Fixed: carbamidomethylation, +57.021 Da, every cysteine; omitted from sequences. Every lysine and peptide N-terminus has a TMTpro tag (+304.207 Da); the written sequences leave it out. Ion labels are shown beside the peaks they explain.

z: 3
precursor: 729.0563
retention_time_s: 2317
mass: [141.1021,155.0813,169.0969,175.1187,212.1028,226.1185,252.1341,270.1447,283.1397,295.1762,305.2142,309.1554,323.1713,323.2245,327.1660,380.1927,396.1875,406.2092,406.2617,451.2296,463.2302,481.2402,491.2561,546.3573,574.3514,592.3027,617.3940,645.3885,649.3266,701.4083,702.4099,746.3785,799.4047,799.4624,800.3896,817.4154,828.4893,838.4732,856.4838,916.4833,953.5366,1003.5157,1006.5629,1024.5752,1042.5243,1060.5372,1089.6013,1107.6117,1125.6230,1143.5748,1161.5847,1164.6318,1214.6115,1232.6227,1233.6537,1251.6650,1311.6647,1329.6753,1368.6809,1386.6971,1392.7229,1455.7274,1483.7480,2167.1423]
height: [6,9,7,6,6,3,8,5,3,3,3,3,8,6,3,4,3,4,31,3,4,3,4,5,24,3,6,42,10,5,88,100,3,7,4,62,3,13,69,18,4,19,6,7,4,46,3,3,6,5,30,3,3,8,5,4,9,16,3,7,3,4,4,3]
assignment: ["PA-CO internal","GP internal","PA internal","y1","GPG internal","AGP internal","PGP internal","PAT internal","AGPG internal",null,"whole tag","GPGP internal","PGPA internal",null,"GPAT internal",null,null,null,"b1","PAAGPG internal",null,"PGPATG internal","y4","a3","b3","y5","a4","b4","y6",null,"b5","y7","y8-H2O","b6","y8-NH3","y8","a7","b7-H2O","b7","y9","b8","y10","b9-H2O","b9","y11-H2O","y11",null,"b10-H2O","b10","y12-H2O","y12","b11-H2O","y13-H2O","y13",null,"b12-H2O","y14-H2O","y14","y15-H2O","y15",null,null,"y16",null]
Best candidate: TPAAGPGPATGSVAPGTSTQR (99%)
Precursor error: +0.5 ppm
Explained intensity: 94%
Bonds covered: 17 of 20
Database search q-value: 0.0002
Taxon: Rattus norvegicus
Neutral mass: 2184.147 Da

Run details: Sample origin: Rattus norvegicus. Recorded for this sample: material: hippocampus; time: aged (70 weeks old at start); tmt mix: ethanol gavage and water gavage rats; fraction: 22. Proteins were subjected to digestion with trypsin. Spectra from Q Exactive HF.